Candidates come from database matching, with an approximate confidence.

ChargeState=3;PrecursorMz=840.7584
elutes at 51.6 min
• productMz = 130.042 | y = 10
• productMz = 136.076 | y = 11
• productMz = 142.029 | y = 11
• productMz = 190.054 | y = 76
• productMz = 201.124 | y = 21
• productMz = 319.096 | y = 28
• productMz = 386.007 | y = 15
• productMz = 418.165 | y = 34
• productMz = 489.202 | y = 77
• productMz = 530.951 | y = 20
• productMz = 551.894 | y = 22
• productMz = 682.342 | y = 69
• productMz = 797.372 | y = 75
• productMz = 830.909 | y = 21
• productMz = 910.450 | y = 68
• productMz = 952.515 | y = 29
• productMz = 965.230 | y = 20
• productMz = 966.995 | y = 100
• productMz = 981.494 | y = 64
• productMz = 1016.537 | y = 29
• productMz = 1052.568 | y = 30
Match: [Acetyl]-M[Oxidation]EVAVPVKQEAEGLALDSPWHR (good)
PTMs: acetylation on the N-terminus and oxidation on M1
Chemical formula: C111H174N30O35S
Share of listed intensity explained: 75%
Protein: Zinc finger protein 444 (ZNF444, Q8N0Y2)
Position in protein: 1-22
Assignments: 682.342 = y5, 797.372 = y6, 910.450 = y7, 981.494 = y8, 966.995 = y17²⁺, 1016.537 = y18²⁺, 190.054 = b1, 319.096 = b2, 418.165 = b3, 489.202 = b4

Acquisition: The material is from Homo sapiens. The peptides result from digestion with trypsin. The fragmentation method was HCD.